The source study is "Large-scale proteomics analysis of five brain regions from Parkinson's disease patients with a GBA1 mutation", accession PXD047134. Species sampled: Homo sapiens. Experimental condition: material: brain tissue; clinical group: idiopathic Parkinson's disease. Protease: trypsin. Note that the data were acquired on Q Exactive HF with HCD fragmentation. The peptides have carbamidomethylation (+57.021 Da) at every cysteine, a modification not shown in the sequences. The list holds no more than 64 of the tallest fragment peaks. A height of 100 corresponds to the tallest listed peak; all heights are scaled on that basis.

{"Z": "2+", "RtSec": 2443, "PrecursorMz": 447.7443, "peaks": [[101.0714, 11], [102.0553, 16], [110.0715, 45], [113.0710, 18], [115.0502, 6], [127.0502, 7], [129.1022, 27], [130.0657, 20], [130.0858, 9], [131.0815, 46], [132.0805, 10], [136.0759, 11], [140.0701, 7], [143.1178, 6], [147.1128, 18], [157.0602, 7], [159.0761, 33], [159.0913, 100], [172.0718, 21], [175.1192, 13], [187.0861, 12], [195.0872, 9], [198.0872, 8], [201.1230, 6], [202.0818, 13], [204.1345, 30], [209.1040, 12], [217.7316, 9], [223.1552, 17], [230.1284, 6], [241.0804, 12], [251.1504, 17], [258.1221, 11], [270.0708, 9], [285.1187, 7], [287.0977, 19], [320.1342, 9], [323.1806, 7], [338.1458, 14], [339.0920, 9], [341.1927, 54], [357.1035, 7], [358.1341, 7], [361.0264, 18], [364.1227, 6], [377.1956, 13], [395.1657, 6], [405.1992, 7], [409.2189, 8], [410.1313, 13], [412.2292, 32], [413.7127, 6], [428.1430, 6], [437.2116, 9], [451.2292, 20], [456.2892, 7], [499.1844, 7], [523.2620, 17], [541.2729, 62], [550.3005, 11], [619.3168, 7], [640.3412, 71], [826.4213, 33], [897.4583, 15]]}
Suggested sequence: TRSLDFR
Match probability: 90%
Calculated mass: 893.4719 Da | Precursor mass error: +2.4 ppm | Share of listed intensity explained: 4% | Backbone bonds with an ion: 3 of 6 | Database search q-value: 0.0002 | Protein: Rabenosyn-5 (RBSN, Q9H1K0) | Neutral mass: 893.474 Da
Assigned peaks:
  175.1192 y1
  550.3005 y4
  437.2116 y3
  619.3168 y5-H2O
Likely interfering peptide: ASNGDAWVEAHGK [z=3] - y1 147.1128, b2 159.0761, y2 204.1345, y3 341.1927, y4 412.2292, y5 541.2729, y6 640.3412, y7 826.4213, y8 897.4583